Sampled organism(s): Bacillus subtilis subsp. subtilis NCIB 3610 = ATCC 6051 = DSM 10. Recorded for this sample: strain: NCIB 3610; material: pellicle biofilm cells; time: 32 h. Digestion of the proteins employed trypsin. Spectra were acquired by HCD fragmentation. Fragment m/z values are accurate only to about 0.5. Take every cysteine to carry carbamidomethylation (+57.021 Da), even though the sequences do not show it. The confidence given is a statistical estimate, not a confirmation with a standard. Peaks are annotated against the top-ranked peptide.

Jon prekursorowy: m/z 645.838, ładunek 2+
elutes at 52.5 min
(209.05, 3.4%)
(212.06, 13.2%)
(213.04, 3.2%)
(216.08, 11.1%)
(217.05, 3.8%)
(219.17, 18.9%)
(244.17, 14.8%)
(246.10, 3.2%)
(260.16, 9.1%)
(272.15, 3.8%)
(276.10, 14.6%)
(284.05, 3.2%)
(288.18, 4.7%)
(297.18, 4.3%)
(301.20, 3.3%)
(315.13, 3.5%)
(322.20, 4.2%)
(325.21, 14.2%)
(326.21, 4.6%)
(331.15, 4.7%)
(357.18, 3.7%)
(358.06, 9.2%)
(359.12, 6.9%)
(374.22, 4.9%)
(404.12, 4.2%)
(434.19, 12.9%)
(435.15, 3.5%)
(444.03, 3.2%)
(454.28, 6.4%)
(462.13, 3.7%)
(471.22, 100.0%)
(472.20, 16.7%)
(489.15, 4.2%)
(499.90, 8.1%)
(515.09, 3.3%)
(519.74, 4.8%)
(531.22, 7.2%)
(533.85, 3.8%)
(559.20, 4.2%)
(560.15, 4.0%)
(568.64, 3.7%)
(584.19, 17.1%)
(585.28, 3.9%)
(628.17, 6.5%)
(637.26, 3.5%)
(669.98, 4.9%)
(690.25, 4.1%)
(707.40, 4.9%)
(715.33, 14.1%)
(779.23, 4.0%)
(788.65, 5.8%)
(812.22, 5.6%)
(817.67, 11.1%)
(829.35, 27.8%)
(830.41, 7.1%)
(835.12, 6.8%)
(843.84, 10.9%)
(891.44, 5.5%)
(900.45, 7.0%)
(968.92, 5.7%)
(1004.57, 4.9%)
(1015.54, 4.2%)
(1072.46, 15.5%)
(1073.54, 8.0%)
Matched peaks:
ion	m/z
b(2)	219.17
y(2)	260.16
b(3)	276.10
y(3)-NH3	357.18
y(6)^2	358.06
y(3)	374.22
a(4)	434.19
y(4)-NH3	454.28
b(4)	462.13
y(4)	471.22
y(4) iso1	472.20
b(5)-NH3	559.20
y(5)	584.19
y(5) iso1	585.28
b(6)-NH3	690.25
y(6)	715.33
y(7)	829.35
y(7) iso1	830.41
y(8)	1015.54
y(9)	1072.46
y(9) iso1	1073.54
Best hit: FAGWNMIPNIK [high]
Elemental formula: C61H91N15O14S | Intensity explained: 55% | Bonds covered: 8 of 10 | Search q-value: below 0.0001 | Precursor neutral mass: 1289.661 Da